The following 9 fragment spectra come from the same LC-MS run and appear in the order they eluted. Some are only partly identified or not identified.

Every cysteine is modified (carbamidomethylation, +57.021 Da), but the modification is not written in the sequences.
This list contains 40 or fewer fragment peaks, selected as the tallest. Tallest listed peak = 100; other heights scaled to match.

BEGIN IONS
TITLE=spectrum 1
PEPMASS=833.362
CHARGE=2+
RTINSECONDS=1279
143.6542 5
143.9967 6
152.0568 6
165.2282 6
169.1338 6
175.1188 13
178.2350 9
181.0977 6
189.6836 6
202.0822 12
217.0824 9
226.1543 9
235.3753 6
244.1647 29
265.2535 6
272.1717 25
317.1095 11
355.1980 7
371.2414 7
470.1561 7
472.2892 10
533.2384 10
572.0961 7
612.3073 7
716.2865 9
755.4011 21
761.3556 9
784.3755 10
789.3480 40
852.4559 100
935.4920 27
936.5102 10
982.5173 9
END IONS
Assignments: 175.1188: y1 | 202.0822: b2 | 217.0824: int(DT) | 272.1717: y2 | 317.1095: b3 | 371.2414: y3 | 472.2892: y4 | 716.2865: b7-98 | 755.4011: y7 | 784.3755: parent-98^2+ | 852.4559: y8 | 935.4920: y9-98
Possible identities:
  SNDTSQT[Phospho]PPGETVPR	95%
PTMs: phosphorylation on T7
Backbone bonds with an ion: 8 of 14
Observed mass: 1664.709 Da

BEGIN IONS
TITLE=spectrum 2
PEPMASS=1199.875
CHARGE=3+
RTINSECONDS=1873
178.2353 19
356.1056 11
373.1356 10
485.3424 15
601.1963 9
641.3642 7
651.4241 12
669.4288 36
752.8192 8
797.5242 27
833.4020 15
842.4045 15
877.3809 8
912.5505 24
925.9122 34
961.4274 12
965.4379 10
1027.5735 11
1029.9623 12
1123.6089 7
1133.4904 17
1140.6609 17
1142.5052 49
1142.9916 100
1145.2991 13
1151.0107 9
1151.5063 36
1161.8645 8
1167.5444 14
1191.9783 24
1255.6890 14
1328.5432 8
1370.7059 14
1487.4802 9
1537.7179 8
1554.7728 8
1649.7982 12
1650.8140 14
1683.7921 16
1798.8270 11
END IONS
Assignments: 641.3642: b5 | 877.3809: y17^2+ | 925.9122: y18^2+ | 961.4274: y9 | 1123.6089: b9 | 1649.7982: b14-98 | 1650.8140: b14-98 M+1
Possible identities:
  EELLRPQEKS[Phospho]EQAEPPAAADTHEAGDQNEAEK	60%
  something else	40%
Observed mass: 3596.603 Da

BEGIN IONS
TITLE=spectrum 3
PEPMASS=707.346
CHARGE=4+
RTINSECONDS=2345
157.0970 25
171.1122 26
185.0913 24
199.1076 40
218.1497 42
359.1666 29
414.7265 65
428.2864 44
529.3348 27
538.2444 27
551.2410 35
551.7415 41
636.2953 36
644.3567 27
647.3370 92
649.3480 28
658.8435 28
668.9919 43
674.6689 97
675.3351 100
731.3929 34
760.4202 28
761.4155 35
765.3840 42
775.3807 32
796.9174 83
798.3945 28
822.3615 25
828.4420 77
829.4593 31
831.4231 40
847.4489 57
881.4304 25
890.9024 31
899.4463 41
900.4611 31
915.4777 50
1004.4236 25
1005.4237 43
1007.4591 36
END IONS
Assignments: 171.1122: a2 | 199.1076: b2 | 218.1497: y2 | 414.7265: y8^2+ | 428.2864: y4 | 529.3348: y5 | 644.3567: y6 | 731.3929: y7 | 796.9174: y15^2+ | 798.3945: b7 | 828.4420: y8 | 831.4231: y16-98^2+ | 881.4304: b8-18 | 899.4463: b8 | 915.4777: y18-98^2+
Possible identities:
  TPEKLDNTPAS[Phospho]PPRSPTEPSDTPIAK	85%
  something else	15%
PTMs: phosphorylation on S11
Backbone bonds with an ion: 10 of 25
Observed mass: 2825.355 Da

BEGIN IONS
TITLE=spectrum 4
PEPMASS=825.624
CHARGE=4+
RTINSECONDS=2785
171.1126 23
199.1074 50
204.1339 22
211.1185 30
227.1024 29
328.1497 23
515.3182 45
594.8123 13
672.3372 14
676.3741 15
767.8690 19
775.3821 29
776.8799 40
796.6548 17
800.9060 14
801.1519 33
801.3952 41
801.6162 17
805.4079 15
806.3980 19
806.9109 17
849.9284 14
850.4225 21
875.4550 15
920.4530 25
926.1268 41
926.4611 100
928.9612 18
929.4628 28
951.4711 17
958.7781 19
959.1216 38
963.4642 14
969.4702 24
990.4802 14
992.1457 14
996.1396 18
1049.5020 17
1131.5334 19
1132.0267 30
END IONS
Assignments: 171.1126: a2 | 199.1074: b2 | 328.1497: b3 | 515.3182: y5 | 676.3741: y14^2+ | 849.9284: y17^2+ | 850.4225: y17^2+ M+1 | 920.4530: y19-17^2+ | 928.9612: y19^2+ | 929.4628: y19^2+ M+1
Possible identities:
  TPEPLS[Phospho]RTGS[Phospho]QEGTSMEGSRPAAPAEPGTLK	30%
  TPEPLSRT[Phospho]GS[Phospho]QEGTSMEGSRPAAPAEPGTLK	15%
  TPEPLS[Phospho]RT[Phospho]GSQEGTSMEGSRPAAPAEPGTLK	15%
  something else	40%
Too few site-determining ions to place the modification firmly.
Observed mass: 3298.467 Da

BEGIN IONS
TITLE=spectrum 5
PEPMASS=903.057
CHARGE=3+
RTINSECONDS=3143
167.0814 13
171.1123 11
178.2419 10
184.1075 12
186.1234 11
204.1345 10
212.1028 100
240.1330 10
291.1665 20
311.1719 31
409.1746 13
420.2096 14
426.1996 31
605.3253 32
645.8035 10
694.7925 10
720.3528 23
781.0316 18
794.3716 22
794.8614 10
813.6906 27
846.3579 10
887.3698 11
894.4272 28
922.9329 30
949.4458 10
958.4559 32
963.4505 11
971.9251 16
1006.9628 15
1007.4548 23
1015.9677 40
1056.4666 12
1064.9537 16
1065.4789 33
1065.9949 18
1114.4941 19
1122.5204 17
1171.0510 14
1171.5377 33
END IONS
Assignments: 171.1123: b2 | 186.1234: y2-18 | 204.1345: y2 | 291.1665: y3 | 311.1719: int(VPN) | 420.2096: y4 | 426.1996: int(PNVD) | 605.3253: y6 | 645.8035: y12-98^2+ | 694.7925: y12^2+ | 720.3528: y7 | 794.3716: b9-17 | 846.3579: y23^3+ | 971.9251: y18-98^2+ | 1064.9537: y20-98^2+ | 1114.4941: y21-98^2+
Possible identities:
  AVPNVDAGSIIS[Phospho]DTERS[Phospho]DDGKESGK	30%
  AVPNVDAGS[Phospho]IISDTERS[Phospho]DDGKESGK	25%
  AVPNVDAGS[Phospho]IISDT[Phospho]ERSDDGKESGK	20%
  AVPNVDAGSIIS[Phospho]DT[Phospho]ERSDDGKESGK	15%
Too few site-determining ions to place the modification firmly.
Observed mass: 2706.149 Da

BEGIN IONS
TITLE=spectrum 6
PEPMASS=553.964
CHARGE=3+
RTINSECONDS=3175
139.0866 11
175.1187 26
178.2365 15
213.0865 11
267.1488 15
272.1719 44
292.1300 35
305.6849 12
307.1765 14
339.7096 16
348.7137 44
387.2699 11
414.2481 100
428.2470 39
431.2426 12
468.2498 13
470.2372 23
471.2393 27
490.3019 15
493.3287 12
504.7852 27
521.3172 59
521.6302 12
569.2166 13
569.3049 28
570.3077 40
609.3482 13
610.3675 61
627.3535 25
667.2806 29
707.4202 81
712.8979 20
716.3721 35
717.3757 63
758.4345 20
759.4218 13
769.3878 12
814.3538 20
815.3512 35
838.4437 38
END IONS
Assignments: 175.1187: y1 | 272.1719: y2 | 305.6849: y5^2+ | 428.2470: b9-98^2+ | 521.3172: b5 | 610.3675: y5 | 707.4202: y6 | 758.4345: b8-98
Possible identities:
  RPGPLPAS[Phospho]PPPQLPR	90%
PTMs: phosphorylation on S8
Backbone bonds with an ion: 5 of 14
Observed mass: 1658.870 Da

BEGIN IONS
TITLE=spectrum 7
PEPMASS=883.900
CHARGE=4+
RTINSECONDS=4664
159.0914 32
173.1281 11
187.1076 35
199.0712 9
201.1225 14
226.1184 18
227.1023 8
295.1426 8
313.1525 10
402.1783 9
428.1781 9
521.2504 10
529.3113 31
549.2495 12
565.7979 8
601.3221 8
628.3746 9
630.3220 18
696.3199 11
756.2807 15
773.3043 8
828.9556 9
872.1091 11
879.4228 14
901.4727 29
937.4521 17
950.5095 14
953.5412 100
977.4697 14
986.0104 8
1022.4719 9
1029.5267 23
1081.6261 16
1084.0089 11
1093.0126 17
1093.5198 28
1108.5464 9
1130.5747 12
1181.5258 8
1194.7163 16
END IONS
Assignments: 159.0914: imm(W) | 402.1783: b4 | 521.2504: a5 | 529.3113: y4 | 549.2495: b5 | 565.7979: y11^2+ | 601.3221: y12^2+ | 628.3746: y5 | 696.3199: b6 | 879.4228: y18-18^2+ | 901.4727: y8 | 937.4521: y19-17^2+ | 1029.5267: y10 | 1093.0126: y22-98^2+ | 1093.5198: y22-98^2+ M+1 | 1130.5747: y11
Possible identities:
  SGAWFFGSGPQQPS[Phospho]QDGTLSDTATGAGSEVPREK	30%
  SGAWFFGSGPQQPSQDGTLS[Phospho]DTATGAGSEVPREK	30%
  SGAWFFGSGPQQPSQDGT[Phospho]LSDTATGAGSEVPREK	20%
  SGAWFFGSGPQQPSQDGTLSDT[Phospho]ATGAGSEVPREK	5%
  something else	15%
Too few site-determining ions to place the modification firmly.
Observed mass: 3531.571 Da

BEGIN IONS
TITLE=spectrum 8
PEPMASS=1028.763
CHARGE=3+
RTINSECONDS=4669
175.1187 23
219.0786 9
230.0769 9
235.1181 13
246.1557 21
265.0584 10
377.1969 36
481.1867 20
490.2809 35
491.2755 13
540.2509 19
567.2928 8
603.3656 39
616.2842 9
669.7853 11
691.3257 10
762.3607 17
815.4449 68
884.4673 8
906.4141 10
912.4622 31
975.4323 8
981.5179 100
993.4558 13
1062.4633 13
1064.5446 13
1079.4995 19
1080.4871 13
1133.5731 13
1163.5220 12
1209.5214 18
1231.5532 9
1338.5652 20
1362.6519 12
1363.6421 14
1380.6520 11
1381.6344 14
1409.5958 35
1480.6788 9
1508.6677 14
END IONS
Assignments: 175.1187: y1 | 219.0786: a2 | 230.0769: int(GGD) | 235.1181: int(PH) | 246.1557: y2 | 265.0584: int(PS[Phospho]) | 377.1969: y3 | 481.1867: b4 | 490.2809: y4 | 540.2509: y9^2+ | 603.3656: y5 | 669.7853: b13^2+ | 691.3257: b6 | 762.3607: b7 | 815.4449: y7 | 884.4673: y8-98 | 906.4141: b9 | 975.4323: b10-18 | 981.5179: y9-98 | 993.4558: b10 | 1062.4633: b11-18 | 1079.4995: y9 | 1080.4871: b11 | 1209.5214: b12 | 1338.5652: b13 | 1409.5958: b14 | 1480.6788: a15 | 1508.6677: b15
Possible identities:
  DMPHPLAGSSSEEAVGGDST[Phospho]PS[Phospho]PDLLMAR	50%
  DMPHPLAGSSSEEAVGGDS[Phospho]TPS[Phospho]PDLLMAR	45%
Too few site-determining ions to place the modification firmly.
Observed mass: 3083.267 Da

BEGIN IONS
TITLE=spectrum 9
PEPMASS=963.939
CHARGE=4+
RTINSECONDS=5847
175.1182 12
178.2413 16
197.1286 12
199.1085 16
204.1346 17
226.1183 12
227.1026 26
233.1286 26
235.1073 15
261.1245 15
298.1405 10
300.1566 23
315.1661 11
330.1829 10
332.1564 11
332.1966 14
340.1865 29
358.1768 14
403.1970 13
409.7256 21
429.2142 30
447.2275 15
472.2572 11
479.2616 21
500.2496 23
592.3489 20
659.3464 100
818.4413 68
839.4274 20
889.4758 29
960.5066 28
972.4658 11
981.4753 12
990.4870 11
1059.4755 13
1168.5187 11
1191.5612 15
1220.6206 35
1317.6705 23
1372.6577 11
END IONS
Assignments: 199.1085: int(PE-28) | 204.1346: y2 | 227.1026: int(PE) | 233.1286: int(PY-28) | 235.1073: int(FS) | 261.1245: int(PY) | 298.1405: int(APE) | 300.1566: b3 | 315.1661: y3-17 | 332.1966: y3 | 340.1865: int(PEL) | 358.1768: int(PPY) | 403.1970: int(PYAA) | 409.7256: y7^2+ | 429.2142: b4-18 | 447.2275: b4 | 472.2572: y9-17^2+ | 479.2616: y4 | 500.2496: int(PPYAA) | 592.3489: y5 | 659.3464: y12^2+ | 818.4413: y7 | 889.4758: y8 | 960.5066: y9 | 1220.6206: y11 | 1317.6705: y12
Possible identities:
  IADFGFSNEFTFGNKLDTFCGS[Phospho]PPYAAPELFQGK	35%
  IADFGFS[Phospho]NEFTFGNKLDTFCGSPPYAAPELFQGK	25%
  IADFGFSNEFT[Phospho]FGNKLDTFCGSPPYAAPELFQGK	15%
  IADFGFSNEFTFGNKLDT[Phospho]FCGSPPYAAPELFQGK	10%
Too few site-determining ions to place the modification firmly.
Observed mass: 3851.727 Da

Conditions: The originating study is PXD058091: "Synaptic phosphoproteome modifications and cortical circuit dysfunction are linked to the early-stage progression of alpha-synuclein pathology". Origin (species): Mus musculus. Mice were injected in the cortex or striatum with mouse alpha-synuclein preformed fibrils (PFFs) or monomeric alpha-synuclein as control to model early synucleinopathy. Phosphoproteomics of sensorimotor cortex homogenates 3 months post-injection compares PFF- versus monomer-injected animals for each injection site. Recorded for this sample: strain: C57; material: sensorimotor cortex homogenate; treatment: alpha-synuclein preformed fibrils; time: 3 months post-injection; extract: phosphopeptide enrichment (PolyMAC). The digest was prepared with trypsin. Instrument: Orbitrap Fusion Lumos (fragmentation by HCD).